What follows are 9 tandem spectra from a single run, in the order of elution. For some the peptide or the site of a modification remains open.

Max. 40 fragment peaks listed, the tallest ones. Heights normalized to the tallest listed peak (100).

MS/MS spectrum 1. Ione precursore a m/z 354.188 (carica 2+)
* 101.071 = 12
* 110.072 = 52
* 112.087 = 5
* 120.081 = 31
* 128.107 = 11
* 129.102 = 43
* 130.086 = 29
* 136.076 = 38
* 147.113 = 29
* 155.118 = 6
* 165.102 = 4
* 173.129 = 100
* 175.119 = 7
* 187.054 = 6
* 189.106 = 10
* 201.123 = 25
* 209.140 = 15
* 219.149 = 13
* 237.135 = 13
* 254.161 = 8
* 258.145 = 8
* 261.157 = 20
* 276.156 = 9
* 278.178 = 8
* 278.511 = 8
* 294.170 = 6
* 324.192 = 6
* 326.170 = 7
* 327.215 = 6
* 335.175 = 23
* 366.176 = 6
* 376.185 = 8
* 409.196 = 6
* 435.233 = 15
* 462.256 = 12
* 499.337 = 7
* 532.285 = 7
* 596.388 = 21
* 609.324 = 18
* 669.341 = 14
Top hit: none found

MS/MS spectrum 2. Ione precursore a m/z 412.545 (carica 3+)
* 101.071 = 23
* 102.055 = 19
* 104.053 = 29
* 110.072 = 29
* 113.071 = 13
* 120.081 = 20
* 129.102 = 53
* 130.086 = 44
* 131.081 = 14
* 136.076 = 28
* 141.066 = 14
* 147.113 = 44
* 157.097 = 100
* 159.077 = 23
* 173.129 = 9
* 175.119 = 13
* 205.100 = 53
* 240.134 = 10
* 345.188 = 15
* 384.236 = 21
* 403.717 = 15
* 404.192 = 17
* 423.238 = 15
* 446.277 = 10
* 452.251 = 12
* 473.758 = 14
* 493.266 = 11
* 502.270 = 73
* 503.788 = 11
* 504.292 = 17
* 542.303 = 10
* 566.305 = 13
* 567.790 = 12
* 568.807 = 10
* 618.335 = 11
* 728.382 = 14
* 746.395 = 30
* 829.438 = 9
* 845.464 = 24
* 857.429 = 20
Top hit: no confident match

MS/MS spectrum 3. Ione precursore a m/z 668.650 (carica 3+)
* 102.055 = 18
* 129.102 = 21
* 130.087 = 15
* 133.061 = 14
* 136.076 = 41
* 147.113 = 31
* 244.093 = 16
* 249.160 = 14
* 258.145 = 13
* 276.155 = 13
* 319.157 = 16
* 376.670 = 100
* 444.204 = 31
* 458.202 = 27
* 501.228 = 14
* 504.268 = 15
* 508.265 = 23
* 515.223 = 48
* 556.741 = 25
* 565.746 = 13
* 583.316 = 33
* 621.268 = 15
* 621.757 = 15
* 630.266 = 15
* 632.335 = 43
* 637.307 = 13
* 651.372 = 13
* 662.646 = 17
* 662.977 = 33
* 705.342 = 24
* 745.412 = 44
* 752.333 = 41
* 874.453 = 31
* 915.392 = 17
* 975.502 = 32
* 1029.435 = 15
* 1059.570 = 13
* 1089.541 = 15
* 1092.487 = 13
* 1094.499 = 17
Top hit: no reliable match

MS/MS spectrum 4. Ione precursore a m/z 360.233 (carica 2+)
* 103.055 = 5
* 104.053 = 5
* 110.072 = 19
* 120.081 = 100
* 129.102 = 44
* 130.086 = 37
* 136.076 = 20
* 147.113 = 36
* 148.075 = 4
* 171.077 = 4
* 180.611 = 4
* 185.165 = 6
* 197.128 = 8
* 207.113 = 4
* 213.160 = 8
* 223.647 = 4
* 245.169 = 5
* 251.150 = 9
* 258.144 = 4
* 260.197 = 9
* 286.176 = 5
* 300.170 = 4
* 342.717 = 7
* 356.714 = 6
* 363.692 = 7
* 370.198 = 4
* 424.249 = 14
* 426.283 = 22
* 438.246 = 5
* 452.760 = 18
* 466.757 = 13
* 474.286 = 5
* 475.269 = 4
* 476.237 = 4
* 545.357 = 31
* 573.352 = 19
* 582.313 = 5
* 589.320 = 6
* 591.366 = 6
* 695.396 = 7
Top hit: no reliable match

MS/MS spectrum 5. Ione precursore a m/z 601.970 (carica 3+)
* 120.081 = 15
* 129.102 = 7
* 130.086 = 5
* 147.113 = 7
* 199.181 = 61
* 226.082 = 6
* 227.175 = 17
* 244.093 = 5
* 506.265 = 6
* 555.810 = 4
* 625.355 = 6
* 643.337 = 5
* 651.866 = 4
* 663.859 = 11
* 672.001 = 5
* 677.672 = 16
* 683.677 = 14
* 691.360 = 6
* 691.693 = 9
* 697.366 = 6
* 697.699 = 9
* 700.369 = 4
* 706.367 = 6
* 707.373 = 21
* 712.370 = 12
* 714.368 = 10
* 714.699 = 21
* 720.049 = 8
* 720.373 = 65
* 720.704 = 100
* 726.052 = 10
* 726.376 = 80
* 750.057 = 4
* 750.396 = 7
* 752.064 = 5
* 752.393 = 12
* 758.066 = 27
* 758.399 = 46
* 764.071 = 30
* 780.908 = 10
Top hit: ENFSCLTRLDHNRAK
Reliability: good
Modifications: none; Source protein: Malate dehydrogenase, cytoplasmic (Mdh1, P14152); Taxon: Mus musculus
Explained peaks: 147.113 is y1, 625.355 is y5, 555.810 is y9(2+), 663.859 is y11(2+), 707.373 is y12(2+), 780.908 is y13(2+), 244.093 is b2, 129.102 is y1-H2O, 130.086 is y1-NH3, 226.082 is b2-H2O, 120.081 is imm F

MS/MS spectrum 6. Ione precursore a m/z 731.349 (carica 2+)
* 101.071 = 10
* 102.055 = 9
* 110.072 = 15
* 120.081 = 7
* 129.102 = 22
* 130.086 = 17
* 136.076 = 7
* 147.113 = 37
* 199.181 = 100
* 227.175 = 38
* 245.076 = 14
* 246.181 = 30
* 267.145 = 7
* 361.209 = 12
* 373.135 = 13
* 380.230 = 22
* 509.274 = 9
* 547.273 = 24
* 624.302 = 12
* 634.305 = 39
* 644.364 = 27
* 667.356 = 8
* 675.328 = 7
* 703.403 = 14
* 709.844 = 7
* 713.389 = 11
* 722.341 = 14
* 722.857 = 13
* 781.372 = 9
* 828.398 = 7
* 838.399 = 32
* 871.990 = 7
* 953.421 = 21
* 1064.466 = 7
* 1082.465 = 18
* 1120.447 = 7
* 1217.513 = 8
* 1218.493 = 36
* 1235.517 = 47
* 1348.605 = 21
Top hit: no reliable match

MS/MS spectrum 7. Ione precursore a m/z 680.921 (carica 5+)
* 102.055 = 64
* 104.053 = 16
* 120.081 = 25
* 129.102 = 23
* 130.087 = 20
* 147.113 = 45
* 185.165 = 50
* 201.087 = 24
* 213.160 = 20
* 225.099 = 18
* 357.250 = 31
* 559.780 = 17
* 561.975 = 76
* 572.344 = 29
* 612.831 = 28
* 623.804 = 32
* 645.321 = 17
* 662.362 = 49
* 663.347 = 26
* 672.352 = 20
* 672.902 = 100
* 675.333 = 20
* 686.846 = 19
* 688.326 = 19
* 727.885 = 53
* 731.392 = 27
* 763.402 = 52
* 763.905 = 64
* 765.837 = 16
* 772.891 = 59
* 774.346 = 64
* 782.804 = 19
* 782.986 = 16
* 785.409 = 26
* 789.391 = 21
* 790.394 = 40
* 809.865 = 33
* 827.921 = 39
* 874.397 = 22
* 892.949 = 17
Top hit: no peptide assigned

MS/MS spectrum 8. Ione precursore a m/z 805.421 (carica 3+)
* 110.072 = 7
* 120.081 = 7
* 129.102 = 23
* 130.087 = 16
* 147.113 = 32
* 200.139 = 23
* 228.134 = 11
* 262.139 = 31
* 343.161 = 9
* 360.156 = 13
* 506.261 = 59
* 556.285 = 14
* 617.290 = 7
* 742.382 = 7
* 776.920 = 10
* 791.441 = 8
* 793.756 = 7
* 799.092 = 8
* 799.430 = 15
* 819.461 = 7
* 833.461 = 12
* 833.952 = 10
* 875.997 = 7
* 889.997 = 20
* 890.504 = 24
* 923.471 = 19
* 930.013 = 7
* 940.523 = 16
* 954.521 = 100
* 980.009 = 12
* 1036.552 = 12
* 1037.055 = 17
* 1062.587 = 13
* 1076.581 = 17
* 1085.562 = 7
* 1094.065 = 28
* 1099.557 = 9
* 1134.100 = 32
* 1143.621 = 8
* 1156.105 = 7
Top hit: NLDLLSQLNERQERIMNEAK
Reliability: good
Modifications: none; Source protein: Rab5 GDP/GTP exchange factor (Rabgef1, Q9JM13); Taxon: Mus musculus
Explained peaks: 147.113 is y1, 923.471 is y15(2+), 980.009 is y16(2+), 1036.552 is y17(2+), 1094.065 is y18(2+), 228.134 is b2, 343.161 is b3, 129.102 is y1-H2O, 130.087 is y1-NH3, 200.139 is a2, 1037.055 is y17(2+) isotope

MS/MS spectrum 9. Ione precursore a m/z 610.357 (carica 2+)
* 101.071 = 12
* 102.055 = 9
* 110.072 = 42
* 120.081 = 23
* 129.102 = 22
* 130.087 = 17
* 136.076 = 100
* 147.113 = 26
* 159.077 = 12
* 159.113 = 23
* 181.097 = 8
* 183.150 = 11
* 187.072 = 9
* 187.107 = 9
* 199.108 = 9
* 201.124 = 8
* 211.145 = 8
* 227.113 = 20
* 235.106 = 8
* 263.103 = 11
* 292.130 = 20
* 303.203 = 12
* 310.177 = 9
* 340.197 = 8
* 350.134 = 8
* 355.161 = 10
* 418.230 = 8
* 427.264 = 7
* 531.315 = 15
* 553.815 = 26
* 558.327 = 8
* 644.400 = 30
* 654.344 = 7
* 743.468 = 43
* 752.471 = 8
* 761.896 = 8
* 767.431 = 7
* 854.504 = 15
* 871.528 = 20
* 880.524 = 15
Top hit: none found
A peptide near this m/z would explain some peaks: DAYQVILDGVK (2+), giving 147.113 is y1, 187.072 is b2, 303.203 is y3, 350.134 is b3, 418.230 is y4, 531.315 is y5, 644.400 is y6, 743.468 is y7, 871.528 is y8

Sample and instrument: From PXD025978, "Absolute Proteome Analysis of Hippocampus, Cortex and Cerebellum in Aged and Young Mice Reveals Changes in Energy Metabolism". organism=Mus musculus. Recorded for this sample: strain: C57BL/10J; extract: SDS lysate, MED FASP LysC and trypsin digest. The proteins had been digested by trypsin. These are HCD spectra acquired on Q Exactive HF.